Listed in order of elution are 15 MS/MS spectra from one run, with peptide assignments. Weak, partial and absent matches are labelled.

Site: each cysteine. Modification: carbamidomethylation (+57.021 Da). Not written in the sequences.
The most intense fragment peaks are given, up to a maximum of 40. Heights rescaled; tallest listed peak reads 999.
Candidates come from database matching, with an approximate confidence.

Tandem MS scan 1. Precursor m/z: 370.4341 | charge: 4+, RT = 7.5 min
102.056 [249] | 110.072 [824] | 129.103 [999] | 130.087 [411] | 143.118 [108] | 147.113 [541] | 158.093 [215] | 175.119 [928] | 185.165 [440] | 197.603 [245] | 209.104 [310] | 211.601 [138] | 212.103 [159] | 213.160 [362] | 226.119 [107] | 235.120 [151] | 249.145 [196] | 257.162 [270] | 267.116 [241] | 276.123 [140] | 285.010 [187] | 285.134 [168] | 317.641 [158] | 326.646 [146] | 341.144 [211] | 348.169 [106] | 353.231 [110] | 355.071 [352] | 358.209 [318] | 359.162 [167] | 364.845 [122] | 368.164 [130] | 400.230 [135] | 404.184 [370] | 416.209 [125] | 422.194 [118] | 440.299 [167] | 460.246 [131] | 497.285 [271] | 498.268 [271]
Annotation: {"y1+": 147.113, "y4+": 460.246, "y7++": 416.209, "y1-H2O+": 129.103, "y1-NH3+": 130.087, "a2+": 143.118, "imm. E": 102.056, "imm. H": 110.072}
Call: VAHPQDPHHPSEK
ID confidence: favoured

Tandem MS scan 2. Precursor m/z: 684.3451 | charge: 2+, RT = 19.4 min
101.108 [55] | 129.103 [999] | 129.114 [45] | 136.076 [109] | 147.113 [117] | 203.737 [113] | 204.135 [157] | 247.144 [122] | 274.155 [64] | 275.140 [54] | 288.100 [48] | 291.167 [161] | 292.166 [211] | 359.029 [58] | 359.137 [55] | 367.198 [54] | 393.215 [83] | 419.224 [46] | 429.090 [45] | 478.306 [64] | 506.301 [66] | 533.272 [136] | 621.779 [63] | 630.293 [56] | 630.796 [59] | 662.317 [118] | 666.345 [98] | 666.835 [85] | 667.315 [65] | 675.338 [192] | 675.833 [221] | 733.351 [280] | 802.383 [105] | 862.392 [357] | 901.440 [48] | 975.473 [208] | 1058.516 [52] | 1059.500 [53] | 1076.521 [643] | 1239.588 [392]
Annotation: {"y1+": 147.113, "y2+": 204.135, "y3+": 291.167, "y4+": 419.224, "y5+": 533.272, "y6+": 662.317, "y7+": 733.351, "y8+": 862.392, "y9+": 975.473, "y10+": 1076.521, "y11+": 1239.588, "b2+": 292.166, "b3+": 393.215, "b4+": 506.301, "y1-H2O+": 129.103, "y10-H2O+": 1058.516, "b2-H2O+": 274.155, "b2-NH3+": 275.140, "b9-H2O+": 1059.500, "a1+": 101.108, "a4+": 478.306, "precursor-H2O++": 675.338, "precursor-NH3++": 675.833, "imm. Y": 136.076}
Call: KYTIEAENQSGK
ID confidence: secure
Molecular formula: C58H94N16O22

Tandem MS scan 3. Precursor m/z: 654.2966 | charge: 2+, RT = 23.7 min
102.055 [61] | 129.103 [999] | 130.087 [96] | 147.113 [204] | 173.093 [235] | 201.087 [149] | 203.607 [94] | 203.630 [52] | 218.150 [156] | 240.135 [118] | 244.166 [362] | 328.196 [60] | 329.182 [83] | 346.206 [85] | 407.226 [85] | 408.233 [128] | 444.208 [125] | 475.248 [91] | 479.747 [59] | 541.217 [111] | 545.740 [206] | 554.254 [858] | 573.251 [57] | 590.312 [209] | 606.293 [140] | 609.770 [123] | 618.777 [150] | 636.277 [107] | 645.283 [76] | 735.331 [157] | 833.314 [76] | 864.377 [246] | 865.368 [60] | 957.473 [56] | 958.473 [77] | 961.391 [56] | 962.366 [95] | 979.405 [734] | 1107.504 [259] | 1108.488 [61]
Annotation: {"y1+": 147.113, "y2+": 218.150, "y3+": 346.206, "y4+": 475.248, "y5+": 606.293, "y6+": 735.331, "y7+": 864.377, "y8+": 979.405, "y9+": 1107.504, "y9++": 554.254, "y10++": 618.777, "b2+": 201.087, "b3+": 329.182, "b4+": 444.208, "b5+": 573.251, "y1-H2O+": 129.103, "y1-NH3+": 130.087, "y3-H2O+": 328.196, "y8-H2O+": 961.391, "y9-NH3++": 545.740, "y10-H2O++": 609.770, "a2+": 173.093, "precursor-H2O++": 645.283, "imm. E": 102.055}
Call: AEKDEEMEQAK
ID confidence: secure
Molecular formula: C52H86N14O23S

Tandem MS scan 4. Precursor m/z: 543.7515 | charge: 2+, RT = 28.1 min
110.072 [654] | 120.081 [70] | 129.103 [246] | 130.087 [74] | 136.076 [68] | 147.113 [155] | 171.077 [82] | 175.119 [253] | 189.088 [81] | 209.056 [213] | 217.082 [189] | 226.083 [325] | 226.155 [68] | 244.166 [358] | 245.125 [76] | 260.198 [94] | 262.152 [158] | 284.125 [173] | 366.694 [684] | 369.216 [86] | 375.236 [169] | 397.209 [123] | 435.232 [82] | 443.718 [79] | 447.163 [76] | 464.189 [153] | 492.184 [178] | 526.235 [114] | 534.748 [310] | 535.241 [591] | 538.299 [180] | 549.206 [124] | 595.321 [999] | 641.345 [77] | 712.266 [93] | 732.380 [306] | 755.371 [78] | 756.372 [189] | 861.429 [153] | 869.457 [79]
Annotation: {"y1+": 175.119, "y2+": 262.152, "y3+": 375.236, "y4+": 538.299, "y5+": 595.321, "y6+": 732.380, "y6++": 366.694, "y7+": 861.429, "b2+": 226.083, "b4+": 492.184, "b5+": 549.206, "b6+": 712.266, "y2-NH3+": 245.125, "b2-NH3+": 209.056, "a4+": 464.189, "precursor-H2O++": 534.748, "precursor-NH3++": 535.241, "imm. H": 110.072, "imm. Y": 136.076}
Call: QD[-18.0106]EHGYISR
ID confidence: probable
Molecular formula: C46H67N15O16

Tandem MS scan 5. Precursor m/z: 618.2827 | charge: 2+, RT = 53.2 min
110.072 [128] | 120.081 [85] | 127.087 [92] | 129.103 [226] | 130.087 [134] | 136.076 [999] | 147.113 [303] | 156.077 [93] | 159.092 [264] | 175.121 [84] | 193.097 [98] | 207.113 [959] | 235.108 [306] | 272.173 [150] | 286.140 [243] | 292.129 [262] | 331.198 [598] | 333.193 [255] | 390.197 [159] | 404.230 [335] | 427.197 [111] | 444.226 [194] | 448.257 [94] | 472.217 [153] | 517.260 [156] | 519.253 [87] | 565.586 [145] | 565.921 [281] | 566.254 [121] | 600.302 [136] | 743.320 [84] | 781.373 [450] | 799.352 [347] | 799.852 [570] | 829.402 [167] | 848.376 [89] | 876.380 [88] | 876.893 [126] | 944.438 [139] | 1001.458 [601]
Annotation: {"y1+": 147.113, "y3+": 331.198, "y5+": 517.260, "y7+": 781.373, "y8+": 944.438, "y9+": 1001.458, "b2+": 235.108, "b3+": 292.129, "y1-H2O+": 129.103, "y1-NH3+": 130.087, "y6-H2O+": 600.302, "a2+": 207.113, "imm. Y": 136.076}
Call: AYGYYTGEPSK
ID confidence: secure
Molecular formula: C57H78N12O19

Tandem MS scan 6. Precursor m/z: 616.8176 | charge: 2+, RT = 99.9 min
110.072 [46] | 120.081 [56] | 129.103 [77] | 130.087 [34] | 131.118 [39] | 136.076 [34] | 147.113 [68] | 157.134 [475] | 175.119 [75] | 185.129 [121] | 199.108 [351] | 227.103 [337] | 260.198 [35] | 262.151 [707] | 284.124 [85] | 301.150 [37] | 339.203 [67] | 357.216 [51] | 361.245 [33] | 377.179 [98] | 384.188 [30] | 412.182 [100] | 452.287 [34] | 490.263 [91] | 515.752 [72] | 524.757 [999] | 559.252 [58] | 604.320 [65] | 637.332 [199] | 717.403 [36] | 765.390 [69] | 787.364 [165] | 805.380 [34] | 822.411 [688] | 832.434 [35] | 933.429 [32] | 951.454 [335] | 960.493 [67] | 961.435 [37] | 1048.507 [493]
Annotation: {"y1+": 175.119, "y2+": 262.151, "y3+": 377.179, "y4+": 490.263, "y5+": 637.332, "y6+": 765.390, "y7+": 822.411, "y8+": 951.454, "y9+": 1048.507, "y9++": 524.757, "b2+": 185.129, "y7-NH3+": 805.380, "y9-H2O++": 515.752, "a2+": 157.134, "internal-PE-CO": 199.108, "internal-PE": 227.103, "internal-PEG": 284.124, "internal-PEGQ": 412.182, "internal-PEGQF": 559.252, "imm. F": 120.081}
Call: AIPEGQFIDSR
ID confidence: secure
Molecular formula: C54H85N15O18

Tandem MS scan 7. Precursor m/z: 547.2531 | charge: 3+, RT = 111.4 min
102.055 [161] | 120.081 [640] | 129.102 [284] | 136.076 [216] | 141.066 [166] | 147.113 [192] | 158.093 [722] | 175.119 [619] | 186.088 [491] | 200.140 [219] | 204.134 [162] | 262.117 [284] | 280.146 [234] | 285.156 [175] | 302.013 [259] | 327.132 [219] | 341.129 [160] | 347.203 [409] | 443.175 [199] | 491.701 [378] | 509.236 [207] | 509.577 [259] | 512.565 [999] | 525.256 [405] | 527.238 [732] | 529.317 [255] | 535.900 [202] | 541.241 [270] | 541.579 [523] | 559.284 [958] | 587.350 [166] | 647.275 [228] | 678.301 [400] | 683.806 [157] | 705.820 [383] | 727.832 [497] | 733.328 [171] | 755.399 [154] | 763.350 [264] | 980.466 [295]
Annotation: {"y1+": 175.119, "y3+": 347.203, "y5+": 559.284, "y5++": 280.146, "y7+": 755.399, "y12++": 678.301, "y13++": 727.832, "y14++": 763.350, "y14+++": 509.236, "b2+": 186.088, "b3+": 285.156, "a2+": 158.093, "precursor-NH3+++": 541.579, "imm. F": 120.081}
Call: NAVTQEFGPVPDTAR with a calcium ion in place of two protons (+37.947 Da); the site is not settled
ID confidence: probable

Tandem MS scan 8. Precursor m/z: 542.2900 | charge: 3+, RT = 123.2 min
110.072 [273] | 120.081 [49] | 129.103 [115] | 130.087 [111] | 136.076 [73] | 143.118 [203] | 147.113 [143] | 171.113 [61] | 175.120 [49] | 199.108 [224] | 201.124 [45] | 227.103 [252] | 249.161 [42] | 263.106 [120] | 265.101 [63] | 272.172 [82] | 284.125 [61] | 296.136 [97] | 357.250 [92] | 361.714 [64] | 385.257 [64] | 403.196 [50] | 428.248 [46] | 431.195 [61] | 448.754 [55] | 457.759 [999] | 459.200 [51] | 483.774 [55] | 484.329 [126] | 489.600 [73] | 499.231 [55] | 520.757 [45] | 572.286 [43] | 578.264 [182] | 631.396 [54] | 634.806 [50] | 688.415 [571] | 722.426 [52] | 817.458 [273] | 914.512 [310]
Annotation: {"y1+": 147.113, "y3+": 357.250, "y6+": 722.426, "y6++": 361.714, "y8++": 483.774, "y12+++": 489.600, "b3+": 296.136, "b4+": 459.200, "b5+": 572.286, "b9++": 520.757, "b10++": 578.264, "b11++": 634.806, "y1-H2O+": 129.103, "y1-NH3+": 130.087, "imm. H": 110.072, "imm. F": 120.081, "imm. Y": 136.076}
Call: TGHYISPFHDIPLK
ID confidence: secure
Molecular formula: C77H113N19O20

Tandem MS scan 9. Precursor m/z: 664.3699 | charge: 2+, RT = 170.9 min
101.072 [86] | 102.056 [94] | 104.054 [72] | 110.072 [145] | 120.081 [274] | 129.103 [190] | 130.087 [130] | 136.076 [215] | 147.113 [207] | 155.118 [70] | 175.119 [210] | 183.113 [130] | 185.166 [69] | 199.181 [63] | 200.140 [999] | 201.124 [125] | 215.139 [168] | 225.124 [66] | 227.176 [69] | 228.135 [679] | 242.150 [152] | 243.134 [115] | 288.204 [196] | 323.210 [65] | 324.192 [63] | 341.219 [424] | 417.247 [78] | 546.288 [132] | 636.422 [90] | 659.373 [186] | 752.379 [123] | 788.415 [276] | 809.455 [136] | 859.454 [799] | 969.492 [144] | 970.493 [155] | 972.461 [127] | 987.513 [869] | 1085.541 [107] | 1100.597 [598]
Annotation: {"y1+": 175.119, "y2+": 288.204, "y3+": 417.247, "y4+": 546.288, "y5+": 659.373, "y6+": 788.415, "y7+": 859.454, "y8+": 987.513, "y9+": 1100.597, "b2+": 228.135, "b3+": 341.219, "y8-NH3+": 970.493, "b3-H2O+": 323.210, "b3-NH3+": 324.192, "a2+": 200.140, "internal-LL-CO": 199.181, "internal-EI-CO": 215.139, "internal-EI-H2O": 225.124, "internal-LL": 227.176, "internal-LQ": 242.150, "internal-EI": 243.134, "imm. Q": 101.072, "imm. E": 102.056}
Call: NLLQAEIEELR
ID confidence: uncertain
Also possible: NLLQAELEELR [uncertain]
The I/L forms fit the peaks equally well.

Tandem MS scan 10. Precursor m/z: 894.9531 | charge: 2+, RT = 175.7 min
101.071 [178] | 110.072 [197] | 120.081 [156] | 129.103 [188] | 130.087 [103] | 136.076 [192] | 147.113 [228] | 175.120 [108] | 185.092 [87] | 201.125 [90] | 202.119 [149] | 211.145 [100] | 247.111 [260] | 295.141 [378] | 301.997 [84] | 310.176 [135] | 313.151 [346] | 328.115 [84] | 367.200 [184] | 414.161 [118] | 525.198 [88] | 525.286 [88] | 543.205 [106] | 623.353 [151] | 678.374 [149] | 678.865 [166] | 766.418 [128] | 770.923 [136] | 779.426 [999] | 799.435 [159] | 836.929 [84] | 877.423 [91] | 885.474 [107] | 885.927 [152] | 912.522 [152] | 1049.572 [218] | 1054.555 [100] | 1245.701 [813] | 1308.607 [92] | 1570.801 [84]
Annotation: {"y1+": 147.113, "y2+": 310.176, "y3+": 367.200, "y7+": 799.435, "y8+": 912.522, "y9+": 1049.572, "y9++": 525.286, "y11+": 1245.701, "y11++": 623.353, "y14++": 779.426, "y15++": 836.929, "b3+": 328.115, "b5+": 543.205, "b12+": 1308.607, "y1-H2O+": 129.103, "y1-NH3+": 130.087, "y12-H2O++": 678.374, "y12-NH3++": 678.865, "b5-H2O+": 525.198, "precursor-NH3++": 885.927, "internal-PS": 185.092, "internal-PSQ-H2O": 295.141, "internal-PSQ": 313.151, "imm. Q": 101.071, "imm. H": 110.072, "imm. F": 120.081, "imm. Y": 136.076}
Call: DDPSQPVHLTAFLGYK at M+1
ID confidence: secure
Molecular formula: C82H122N20O25

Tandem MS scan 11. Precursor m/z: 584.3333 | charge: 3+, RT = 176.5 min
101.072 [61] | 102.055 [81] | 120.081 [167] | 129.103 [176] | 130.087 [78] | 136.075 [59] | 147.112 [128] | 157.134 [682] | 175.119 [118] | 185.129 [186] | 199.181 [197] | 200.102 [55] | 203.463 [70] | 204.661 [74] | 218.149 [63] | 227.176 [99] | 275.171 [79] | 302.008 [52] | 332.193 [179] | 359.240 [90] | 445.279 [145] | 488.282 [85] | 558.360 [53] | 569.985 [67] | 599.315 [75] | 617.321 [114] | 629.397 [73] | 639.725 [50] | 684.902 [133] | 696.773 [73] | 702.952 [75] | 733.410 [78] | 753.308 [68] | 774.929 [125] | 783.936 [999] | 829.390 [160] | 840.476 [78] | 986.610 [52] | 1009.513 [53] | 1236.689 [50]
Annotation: {"y1+": 147.112, "y2+": 218.149, "y3+": 275.171, "y4+": 332.193, "y5+": 445.279, "y6+": 558.360, "y7+": 629.397, "y10+": 986.610, "y13++": 684.902, "y15++": 783.936, "y16++": 840.476, "b2+": 185.129, "b9+": 1009.513, "y1-H2O+": 129.103, "y1-NH3+": 130.087, "y15-H2O++": 774.929, "a2+": 157.134, "internal-IL-CO": 199.181, "internal-IL": 227.176, "imm. E": 102.055, "imm. F": 120.081}
Call: ALES[-18.0106]PERPFLAILGGAK
ID confidence: uncertain
Also possible: ALE[-18.0106]SPERPFLAILGGAK [uncertain]
These differ only in where the modification sits.

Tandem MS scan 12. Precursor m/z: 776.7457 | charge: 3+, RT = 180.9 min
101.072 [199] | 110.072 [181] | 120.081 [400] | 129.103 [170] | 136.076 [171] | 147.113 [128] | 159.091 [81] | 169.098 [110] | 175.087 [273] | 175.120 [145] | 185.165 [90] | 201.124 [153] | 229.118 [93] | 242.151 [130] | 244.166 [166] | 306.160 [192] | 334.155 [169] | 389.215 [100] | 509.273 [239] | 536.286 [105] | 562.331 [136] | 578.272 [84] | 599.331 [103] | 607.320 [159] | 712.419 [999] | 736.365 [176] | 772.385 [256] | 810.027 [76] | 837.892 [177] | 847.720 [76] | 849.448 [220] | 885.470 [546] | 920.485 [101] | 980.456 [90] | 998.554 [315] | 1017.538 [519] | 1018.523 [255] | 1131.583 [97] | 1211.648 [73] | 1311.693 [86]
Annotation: {"y1+": 147.113, "y4+": 389.215, "y5+": 536.286, "y6+": 607.320, "y7+": 736.365, "y8+": 849.448, "y9+": 920.485, "y10+": 1017.538, "y10++": 509.273, "y11+": 1131.583, "b7+": 772.385, "b8+": 885.470, "b9+": 998.554, "b11++": 599.331, "b12+": 1311.693, "y1-H2O+": 129.103, "y2-NH3+": 201.124, "b2-NH3+": 169.098, "internal-QI": 242.151, "imm. Q": 101.072, "imm. F": 120.081}
Call: KGTLEDQIIQANPALEAFGNAK
ID confidence: secure
Molecular formula: C102H166N28O34

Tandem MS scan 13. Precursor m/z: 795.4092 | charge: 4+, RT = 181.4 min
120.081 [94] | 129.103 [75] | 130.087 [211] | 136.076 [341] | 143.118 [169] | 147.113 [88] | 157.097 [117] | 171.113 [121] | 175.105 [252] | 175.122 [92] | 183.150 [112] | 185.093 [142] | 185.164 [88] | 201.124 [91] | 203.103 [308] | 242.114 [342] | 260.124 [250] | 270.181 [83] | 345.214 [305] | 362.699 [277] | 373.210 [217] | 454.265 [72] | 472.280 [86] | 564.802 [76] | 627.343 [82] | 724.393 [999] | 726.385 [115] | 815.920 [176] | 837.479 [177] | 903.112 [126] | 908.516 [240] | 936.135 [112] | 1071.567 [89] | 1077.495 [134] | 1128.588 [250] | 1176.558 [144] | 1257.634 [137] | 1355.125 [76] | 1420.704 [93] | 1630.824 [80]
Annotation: {"y1+": 175.122, "y5+": 627.343, "y6+": 724.393, "y6++": 362.699, "y7+": 837.479, "y8+": 908.516, "y9+": 1071.567, "y10+": 1128.588, "y10++": 564.802, "y11+": 1257.634, "y12+": 1420.704, "y14+": 1630.824, "y14++": 815.920, "y25+++": 903.112, "y26+++": 936.135, "b2+": 203.103, "b3+": 260.124, "b4+": 373.210, "b5+": 472.280, "b2-H2O+": 185.093, "b3-H2O+": 242.114, "b5-H2O+": 454.265, "a2+": 175.105, "a4+": 345.214, "internal-GV-CO": 129.103, "internal-GI-CO": 143.118, "internal-GV": 157.097, "internal-GI": 171.113, "internal-VT": 201.124, "internal-GIV": 270.181, "imm. Y": 136.076}
Call: TTGIVLD[-18.0106]SGDGVTHNVPIYEGYALPHAIMR
ID confidence: outside chance
Also possible: TTGIVLDSGD[-18.0106]GVTHNVPIYEGYALPHAIMR [outside chance]; TTGIVLDSGDGVT[-18.0106]HNVPIYEGYALPHAIMR [outside chance]; TTGIVLDS[-18.0106]GDGVTHNVPIYEGYALPHAIMR [outside chance]
These differ only in where the modification sits.

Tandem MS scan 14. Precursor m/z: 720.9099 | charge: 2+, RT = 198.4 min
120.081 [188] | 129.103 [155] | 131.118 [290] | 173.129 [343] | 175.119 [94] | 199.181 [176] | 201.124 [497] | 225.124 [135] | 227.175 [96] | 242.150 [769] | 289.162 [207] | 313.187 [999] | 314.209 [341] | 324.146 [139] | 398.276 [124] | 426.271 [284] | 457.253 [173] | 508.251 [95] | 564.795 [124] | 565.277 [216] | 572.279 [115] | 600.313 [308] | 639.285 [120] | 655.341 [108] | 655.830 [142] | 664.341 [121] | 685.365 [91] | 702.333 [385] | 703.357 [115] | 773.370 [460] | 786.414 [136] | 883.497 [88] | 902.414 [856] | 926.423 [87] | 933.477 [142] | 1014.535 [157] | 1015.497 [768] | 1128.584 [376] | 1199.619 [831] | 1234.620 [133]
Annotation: {"y8+": 883.497, "y9+": 1014.535, "b2+": 201.124, "b3+": 314.209, "y1-H2O+": 129.103, "a2+": 173.129}
Call: TVLIMELINN[-17.0265]VAK
ID confidence: outside chance
Also possible: TVLIMELIN[-17.0265]NVAK [outside chance]
These differ only in where the modification sits.

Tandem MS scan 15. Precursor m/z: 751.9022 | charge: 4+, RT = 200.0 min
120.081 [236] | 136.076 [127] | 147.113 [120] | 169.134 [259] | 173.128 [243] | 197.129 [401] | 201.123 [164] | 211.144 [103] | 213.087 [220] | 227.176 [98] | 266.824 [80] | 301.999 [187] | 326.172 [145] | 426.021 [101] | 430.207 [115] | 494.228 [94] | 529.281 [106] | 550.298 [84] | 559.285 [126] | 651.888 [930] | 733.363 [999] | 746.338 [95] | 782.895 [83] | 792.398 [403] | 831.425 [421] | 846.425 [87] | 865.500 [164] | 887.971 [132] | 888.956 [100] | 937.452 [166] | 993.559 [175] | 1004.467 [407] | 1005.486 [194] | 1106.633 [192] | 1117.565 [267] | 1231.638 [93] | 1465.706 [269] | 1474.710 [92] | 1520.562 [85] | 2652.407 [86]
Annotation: {"y1+": 147.113, "y10+": 937.452, "y15+": 1465.706, "y15++": 733.363, "y16++": 782.895, "y17++": 831.425, "y18++": 887.971, "b5+": 550.298, "b8+": 792.398, "b10+": 1004.467, "b11+": 1117.565, "b11++": 559.285, "b10-NH3++": 494.228, "b25-NH3++": 1231.638, "internal-PV-CO": 169.134, "internal-PV": 197.129, "internal-LP": 211.144, "internal-PD": 213.087, "internal-LI": 227.176, "internal-PDL": 326.172, "internal-PAFN": 430.207, "internal-PAFNV": 529.281, "imm. F": 120.081}
Call: HIADLAGNPDLILPVPAFNVIN[-17.0265]GGSHAGNK
ID confidence: outside chance
Also possible: HIADLAGNPDLILPVPAFNVINGGSHAGN[-17.0265]K [outside chance]
These differ only in where the modification sits.

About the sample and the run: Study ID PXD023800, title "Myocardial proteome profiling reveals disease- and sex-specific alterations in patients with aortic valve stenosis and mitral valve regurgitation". The biological source of the sample is Homo sapiens. Left ventricular myocardial biopsies from patients with aortic valve stenosis, mitral valve regurgitation and healthy donor hearts were profiled by label-free proteomics to find disease- and sex-specific protein changes. Individual samples were measured on an Orbitrap Fusion, and a pooled reference peptide mix from all groups was measured on a Q Exactive HF-X. Recorded for this sample: run type: pooled QC; method: Q Exactive HF-X, label-free data-dependent acquisition, unfractionated. The peptides result from digestion with trypsin. Dissociation method: HCD.